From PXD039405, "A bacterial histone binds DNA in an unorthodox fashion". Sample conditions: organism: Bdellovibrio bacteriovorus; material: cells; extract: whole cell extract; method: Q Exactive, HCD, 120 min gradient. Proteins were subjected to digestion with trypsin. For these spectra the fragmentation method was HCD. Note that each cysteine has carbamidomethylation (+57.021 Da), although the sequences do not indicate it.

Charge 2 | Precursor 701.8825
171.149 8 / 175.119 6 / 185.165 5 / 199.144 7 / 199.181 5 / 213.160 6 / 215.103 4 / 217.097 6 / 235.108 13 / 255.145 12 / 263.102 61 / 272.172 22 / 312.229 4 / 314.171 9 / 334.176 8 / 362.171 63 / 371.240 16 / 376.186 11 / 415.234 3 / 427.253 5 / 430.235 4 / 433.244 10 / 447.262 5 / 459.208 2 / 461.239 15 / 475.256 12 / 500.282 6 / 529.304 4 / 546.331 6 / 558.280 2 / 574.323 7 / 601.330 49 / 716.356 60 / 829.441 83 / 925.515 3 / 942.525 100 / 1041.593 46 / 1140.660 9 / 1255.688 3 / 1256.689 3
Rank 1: FDVVLIDTEVPR
Posterior probability: 99%
Lower-ranked matches: none found
Modifications: none | Chemical formula: C64H103N15O20 | Theoretical neutral mass: 1401.7504 Da | Matched intensity: 92% | Bond coverage: 11 of 11 | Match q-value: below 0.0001 | Precursor neutral mass: 1401.750 Da | Residues whose order the peaks leave open: none
Peak annotations: {"175.119": "y1", "272.172": "y2", "371.240": "y3", "500.282": "y4", "601.330": "y5", "716.356": "y6", "829.441": "y7", "942.525": "y8", "1041.593": "y9", "1140.660": "y10", "1255.688": "y11", "263.102": "b2", "362.171": "b3", "461.239": "b4", "574.323": "b5", "255.145": "y2-NH3", "235.108": "a2", "334.176": "a3", "433.244": "a4", "546.331": "a5", "171.149": "int(VV-CO)", "185.165": "int(VL-CO)", "199.144": "int(VV)", "213.160": "int(VL)", "215.103": "int(DV)", "312.229": "int(VVL)", "314.171": "int(DVV)", "427.253": "int(DVVL)", "459.208": "int(IDTE)", "1256.689": "y11 isotope"}